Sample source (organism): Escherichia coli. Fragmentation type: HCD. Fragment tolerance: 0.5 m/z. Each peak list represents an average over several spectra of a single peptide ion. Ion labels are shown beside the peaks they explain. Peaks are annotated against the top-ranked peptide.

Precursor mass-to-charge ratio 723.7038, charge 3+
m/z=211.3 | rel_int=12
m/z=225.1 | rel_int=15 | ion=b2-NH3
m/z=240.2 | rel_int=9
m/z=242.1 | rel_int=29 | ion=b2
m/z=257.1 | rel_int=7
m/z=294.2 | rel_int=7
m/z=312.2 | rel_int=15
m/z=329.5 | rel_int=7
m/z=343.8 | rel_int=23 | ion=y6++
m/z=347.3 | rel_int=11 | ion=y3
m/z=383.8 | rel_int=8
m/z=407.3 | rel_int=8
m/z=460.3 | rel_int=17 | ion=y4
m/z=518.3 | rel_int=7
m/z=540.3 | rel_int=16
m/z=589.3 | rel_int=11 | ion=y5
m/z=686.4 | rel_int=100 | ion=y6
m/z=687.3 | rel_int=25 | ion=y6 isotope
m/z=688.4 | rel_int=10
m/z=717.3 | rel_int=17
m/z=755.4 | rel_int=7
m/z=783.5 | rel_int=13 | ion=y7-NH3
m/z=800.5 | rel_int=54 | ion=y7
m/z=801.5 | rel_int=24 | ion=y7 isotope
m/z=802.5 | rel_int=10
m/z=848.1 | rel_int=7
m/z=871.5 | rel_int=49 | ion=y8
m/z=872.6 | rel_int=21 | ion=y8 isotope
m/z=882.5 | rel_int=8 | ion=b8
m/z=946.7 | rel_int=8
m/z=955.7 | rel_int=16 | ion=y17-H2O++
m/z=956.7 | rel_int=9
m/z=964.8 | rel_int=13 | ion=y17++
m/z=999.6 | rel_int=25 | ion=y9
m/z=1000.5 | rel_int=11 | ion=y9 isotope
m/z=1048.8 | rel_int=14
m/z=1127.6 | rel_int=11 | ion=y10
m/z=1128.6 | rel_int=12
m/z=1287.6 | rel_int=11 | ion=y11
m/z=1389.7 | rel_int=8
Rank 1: LQPLTLDTC(cam)QQANPELTAR
Confidence: 99%
Modifications: carbamidomethylation on C9
Calculated monoisotopic mass: 2168.0896 Da
Explained intensity: 71%
Cleavages seen: 10 of 18
Protein match: Probable cyclic di-GMP phosphodiesterase PdeN (pdeN, P76446)
Residues: 68-86
Species: Escherichia coli